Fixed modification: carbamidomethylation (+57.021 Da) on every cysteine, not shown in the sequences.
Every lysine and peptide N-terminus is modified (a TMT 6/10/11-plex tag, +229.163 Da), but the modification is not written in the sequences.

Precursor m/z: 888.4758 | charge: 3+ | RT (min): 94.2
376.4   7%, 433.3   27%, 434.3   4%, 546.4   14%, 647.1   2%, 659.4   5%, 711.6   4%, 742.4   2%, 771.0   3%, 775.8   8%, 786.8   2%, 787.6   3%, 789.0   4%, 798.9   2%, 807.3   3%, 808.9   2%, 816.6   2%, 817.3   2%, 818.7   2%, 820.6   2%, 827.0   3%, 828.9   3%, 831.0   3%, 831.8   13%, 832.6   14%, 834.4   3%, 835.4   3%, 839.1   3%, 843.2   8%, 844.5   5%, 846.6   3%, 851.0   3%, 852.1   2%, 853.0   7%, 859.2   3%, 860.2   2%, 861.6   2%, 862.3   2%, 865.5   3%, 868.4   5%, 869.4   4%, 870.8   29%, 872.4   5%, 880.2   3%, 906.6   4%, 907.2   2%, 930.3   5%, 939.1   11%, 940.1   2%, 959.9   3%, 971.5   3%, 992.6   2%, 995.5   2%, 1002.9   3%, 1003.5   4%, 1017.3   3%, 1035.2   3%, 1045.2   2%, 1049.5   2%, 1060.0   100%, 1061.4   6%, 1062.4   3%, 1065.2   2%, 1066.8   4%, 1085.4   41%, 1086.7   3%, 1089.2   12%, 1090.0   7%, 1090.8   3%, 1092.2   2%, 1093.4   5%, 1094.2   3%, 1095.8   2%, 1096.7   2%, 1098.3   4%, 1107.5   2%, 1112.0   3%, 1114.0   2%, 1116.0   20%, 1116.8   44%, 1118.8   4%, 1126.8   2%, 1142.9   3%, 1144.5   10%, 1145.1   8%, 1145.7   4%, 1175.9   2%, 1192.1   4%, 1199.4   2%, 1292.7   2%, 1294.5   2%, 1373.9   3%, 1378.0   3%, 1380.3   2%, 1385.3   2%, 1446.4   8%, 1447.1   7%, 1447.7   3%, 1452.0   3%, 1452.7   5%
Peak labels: 376.4 = y1 +K, 433.3 = y2 +G, 546.4 = y3 +L, 659.4 = y4 +L, 787.6 = y5 +Q, 1292.7 = b8, 775.8 = b10 2+ +EQ, 831.8 = b11 2+ +L, 939.1 = b13 2+ +IT, 1060.0 = b15 2+ +QL, 1116.0 = b16 2+ +L, 1144.5 = b17 2+ +G, 870.8 = y6-H2O, 434.3 = y2 isotope
ID: VCFEDPEWEQLITQLLGK (probable, 90%)
Elemental formula: C116[13C]8H193N25[15N]2O35S
Precursor error: -1.0 ppm
Explained intensity: 40%
Cleavages seen: 8 of 17
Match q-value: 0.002
Precursor neutral mass: 2662.406 Da
Stretches of unproven order: V1-W8, E9-Q10, I12-T13

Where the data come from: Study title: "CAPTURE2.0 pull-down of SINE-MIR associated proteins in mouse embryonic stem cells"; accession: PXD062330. Species: Mus musculus. The sample: strain: embryonic stem cells; material: cells; extract: CAPTURE2.0 biotin pull-down (biotinylated dCas9 with MIR-targeting sgRNAs). For digestion, trypsin was used. Run on Orbitrap Eclipse, fragmented with CID. Fragment tolerance: 0.5 m/z.